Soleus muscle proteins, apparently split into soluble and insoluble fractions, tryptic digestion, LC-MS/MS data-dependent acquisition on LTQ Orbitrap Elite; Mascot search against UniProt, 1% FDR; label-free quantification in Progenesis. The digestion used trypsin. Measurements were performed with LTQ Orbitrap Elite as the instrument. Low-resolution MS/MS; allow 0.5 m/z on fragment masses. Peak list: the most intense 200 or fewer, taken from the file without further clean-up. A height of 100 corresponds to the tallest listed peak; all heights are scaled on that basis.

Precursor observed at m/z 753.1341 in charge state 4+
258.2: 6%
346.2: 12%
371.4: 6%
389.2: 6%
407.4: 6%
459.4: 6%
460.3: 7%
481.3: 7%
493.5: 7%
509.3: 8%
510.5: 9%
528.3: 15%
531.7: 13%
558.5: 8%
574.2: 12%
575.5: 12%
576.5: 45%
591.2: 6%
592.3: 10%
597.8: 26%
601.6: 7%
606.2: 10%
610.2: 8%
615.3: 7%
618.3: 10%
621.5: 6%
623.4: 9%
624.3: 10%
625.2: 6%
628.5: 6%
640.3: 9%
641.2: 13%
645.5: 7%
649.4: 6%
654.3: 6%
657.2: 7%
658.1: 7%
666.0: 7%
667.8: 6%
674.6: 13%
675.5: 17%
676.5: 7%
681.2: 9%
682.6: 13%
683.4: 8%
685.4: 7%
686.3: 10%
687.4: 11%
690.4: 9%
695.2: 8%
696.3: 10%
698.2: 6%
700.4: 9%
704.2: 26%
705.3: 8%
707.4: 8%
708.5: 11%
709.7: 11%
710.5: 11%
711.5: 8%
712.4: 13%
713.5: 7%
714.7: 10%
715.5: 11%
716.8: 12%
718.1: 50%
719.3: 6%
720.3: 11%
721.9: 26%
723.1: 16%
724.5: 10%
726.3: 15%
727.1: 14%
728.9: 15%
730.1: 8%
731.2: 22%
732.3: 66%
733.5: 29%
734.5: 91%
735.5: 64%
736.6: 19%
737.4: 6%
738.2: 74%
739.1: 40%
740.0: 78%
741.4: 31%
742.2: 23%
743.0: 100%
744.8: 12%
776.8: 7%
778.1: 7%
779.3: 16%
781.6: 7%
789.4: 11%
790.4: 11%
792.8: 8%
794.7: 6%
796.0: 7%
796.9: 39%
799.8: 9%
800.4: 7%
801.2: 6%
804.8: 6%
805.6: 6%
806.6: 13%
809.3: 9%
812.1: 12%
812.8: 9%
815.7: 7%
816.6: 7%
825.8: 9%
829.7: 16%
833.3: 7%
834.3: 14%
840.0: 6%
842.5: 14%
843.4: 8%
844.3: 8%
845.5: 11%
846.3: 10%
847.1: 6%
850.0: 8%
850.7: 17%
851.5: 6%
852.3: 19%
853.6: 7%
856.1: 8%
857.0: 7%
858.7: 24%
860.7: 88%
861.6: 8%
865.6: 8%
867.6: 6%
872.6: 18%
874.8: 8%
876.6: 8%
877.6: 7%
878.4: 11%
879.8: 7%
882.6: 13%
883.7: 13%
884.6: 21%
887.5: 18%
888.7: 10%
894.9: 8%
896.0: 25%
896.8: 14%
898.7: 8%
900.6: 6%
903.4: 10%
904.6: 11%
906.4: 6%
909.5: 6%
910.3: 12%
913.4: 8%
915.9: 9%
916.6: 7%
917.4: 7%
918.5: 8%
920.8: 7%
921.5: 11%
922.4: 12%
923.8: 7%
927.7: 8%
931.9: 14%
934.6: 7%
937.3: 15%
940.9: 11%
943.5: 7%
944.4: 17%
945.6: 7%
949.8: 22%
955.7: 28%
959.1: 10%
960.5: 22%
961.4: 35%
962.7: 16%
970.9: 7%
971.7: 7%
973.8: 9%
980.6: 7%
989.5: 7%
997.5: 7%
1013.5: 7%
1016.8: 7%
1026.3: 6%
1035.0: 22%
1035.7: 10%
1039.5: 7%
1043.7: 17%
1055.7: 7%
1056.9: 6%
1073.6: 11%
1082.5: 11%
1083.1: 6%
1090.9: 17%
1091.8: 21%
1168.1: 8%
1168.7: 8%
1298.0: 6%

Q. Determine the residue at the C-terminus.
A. Lysine, written K.

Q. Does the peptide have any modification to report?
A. Yes. Present: carbamylation on K20.

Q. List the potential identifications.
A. KALQEAHQQTLDDLQAEEDK(+43.01)VNTLTK, probability 90%

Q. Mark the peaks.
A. y5 (576.5) | y6 +V (675.5) | b12 2+ (682.6) | b13 2+ +D (740.0) | b14 2+ +L (796.9) | b15 2+ +Q (860.7) | b6-H2O (623.4) | y8 or y25 3+ (961.4) | y6 iso1 (676.5)

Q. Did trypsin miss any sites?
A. 1, after K1.

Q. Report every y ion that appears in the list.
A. y5 and y6.

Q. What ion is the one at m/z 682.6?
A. mz=682.6; ion=b12 2+; description=the first 12 residues (KALQEAHQQTLD), charge 2+

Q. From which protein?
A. Myosin-2 (Myh2, G3UW82), residues 1004 to 1029; number of other genes with the same peptide: 3.